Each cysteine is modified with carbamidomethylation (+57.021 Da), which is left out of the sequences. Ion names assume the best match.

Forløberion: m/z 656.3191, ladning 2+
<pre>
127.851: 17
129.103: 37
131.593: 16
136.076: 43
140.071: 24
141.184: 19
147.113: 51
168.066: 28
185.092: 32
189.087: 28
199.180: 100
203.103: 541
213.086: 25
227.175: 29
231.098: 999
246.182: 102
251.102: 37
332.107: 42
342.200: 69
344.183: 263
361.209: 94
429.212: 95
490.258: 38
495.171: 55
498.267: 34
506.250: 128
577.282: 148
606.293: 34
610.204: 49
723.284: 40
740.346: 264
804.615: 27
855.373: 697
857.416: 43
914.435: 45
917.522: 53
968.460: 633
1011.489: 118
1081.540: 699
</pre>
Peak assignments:
147.113: y1 +K
246.182: y2 +V
361.209: y3 +D
490.258: y4 +E
577.282: y5 +S
740.346: y6 +Y
855.373: y7 +D
968.460: y8 +L
1081.540: y9 +L
231.098: b2 +TE
344.183: b3 +L
129.103: y1-H2O
213.086: b2-H2O
203.103: a2
199.180: internal LL-CO
227.175: internal LL
251.102: internal YS
332.107: internal SED
342.200: internal LLD
495.171: internal DYSE
136.076: imm. Y
Proposed sequence: TELLDYSEDVK, probability 99%
PTMs: none; Monoisotopic mass: 1310.6242 Da; Error: -0.4 ppm; Matched intensity: 86%; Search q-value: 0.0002; Source protein: Mitochondrial proton/calcium exchanger protein (LOC113505418, A0A7E5WUE1); Protein's organism: Trichoplusia ni; Observed mass: 1310.624 Da

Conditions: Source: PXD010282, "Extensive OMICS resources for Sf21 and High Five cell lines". Organisms in this study: Spodoptera frugiperda and Trichoplusia ni. The sample: strain: High Five; material: cells; extract: tryptic peptides, high pH reversed-phase prefractionated; method: MaxQuant Andromeda peak list, HCD FTMS. Proteolytic enzyme: trypsin. Peaks come from MaxQuant's processed lists, in which most multiply charged fragments are given as 1+.